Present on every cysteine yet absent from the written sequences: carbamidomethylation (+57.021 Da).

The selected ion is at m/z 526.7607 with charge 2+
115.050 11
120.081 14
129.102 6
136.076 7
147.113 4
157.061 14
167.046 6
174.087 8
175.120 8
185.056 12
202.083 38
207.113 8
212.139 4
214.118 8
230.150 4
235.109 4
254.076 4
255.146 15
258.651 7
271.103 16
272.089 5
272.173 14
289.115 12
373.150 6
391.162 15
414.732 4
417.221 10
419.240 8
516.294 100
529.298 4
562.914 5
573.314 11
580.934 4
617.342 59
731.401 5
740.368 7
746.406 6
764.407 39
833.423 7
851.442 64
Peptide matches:
1) SNSFTPFPR (very high)
Mods: none | Theoretical neutral mass: 1051.5087 Da | Cleavages seen: 7 of 8 | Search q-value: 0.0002 | Precursor neutral mass: 1051.507 Da | Cleavage: one end was not made by the enzyme
Interpreted peaks:
115.050 11 none
120.081 14 F immonium
129.102 6 none
136.076 7 none
147.113 4 none
157.061 14 none
167.046 6 none
174.087 8 a2
175.120 8 y1
185.056 12 b2-NH3
202.083 38 b2
207.113 8 internal SF-CO
212.139 4 none
214.118 8 none
230.150 4 none
235.109 4 internal SF
254.076 4 none
255.146 15 y2-NH3
258.651 7 y4 2+
271.103 16 b3-H2O
272.089 5 b3-NH3
272.173 14 y2
289.115 12 b3
373.150 6 none
391.162 15 none
414.732 4 none
417.221 10 y7-H2O 2+
419.240 8 y3
516.294 100 y4
529.298 4 none
562.914 5 none
573.314 11 none
580.934 4 none
617.342 59 y5
731.401 5 none
740.368 7 none
746.406 6 y6-H2O
764.407 39 y6
833.423 7 none
851.442 64 y7

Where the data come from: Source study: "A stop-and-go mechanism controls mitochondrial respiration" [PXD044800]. Sample from Saccharomyces cerevisiae. Mitochondria solubilised in digitonin for blue-native PAGE slices, or in Laemmli buffer for SDS-PAGE sections; in-gel tryptic digestion; nano-LC C18 reversed phase; Orbitrap Exploris 480, positive mode, data-dependent HCD MS/MS, label-free. Sample details: material: mitochondria. Enzyme: trypsin. The instrument used was Orbitrap Exploris 480.